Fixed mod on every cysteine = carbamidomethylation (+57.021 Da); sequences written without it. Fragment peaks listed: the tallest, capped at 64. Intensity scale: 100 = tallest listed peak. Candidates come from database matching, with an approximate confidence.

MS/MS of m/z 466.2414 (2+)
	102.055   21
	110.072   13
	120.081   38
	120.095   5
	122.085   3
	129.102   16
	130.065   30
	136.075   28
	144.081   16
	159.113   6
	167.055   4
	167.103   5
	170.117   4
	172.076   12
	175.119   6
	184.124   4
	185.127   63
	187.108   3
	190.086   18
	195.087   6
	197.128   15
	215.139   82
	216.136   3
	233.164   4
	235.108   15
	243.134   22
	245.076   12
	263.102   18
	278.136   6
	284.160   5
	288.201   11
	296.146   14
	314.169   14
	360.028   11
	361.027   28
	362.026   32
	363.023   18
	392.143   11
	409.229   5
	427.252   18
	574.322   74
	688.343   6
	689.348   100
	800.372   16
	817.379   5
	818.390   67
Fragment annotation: 102.055 imm. E, 120.081 imm. F, 185.127 y1+, 215.139 a2+, 235.108 internal DF-CO, 243.134 b2+, 245.076 internal ED, 263.102 internal DF, 314.169 y2+, 392.143 internal EDF, 427.252 y3+, 574.322 y4+, 689.348 y5+, 800.372 y6-H2O+, 818.390 y6+
Likeliest peptide: IEDFLER(+10)
Probability: 99%
Modifications: a heavy SILAC label on R7
Elemental formula: C35[13C]6H64N6[15N]4O14
Theoretical neutral mass: 930.4686 Da
Error: -0.4 ppm
Share of listed intensity explained: 62%
Backbone bonds with an ion: 6 of 6
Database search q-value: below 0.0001
Species: Homo sapiens
Precursor neutral mass: 930.468 Da
Residues the ladder does not order: none

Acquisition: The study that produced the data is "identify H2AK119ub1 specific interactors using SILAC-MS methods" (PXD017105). Sample: Homo sapiens. The sample: strain: HEK293T; material: nuclear extract pull-down; extract: mononucleosome pull-down, in-gel digest; bait: H2AK119ub1 mononucleosome and unmodified H2A mononucleosome mixed. Proteolytic enzyme: trypsin. The instrument in this experiment was Q Exactive; ions were fragmented by HCD.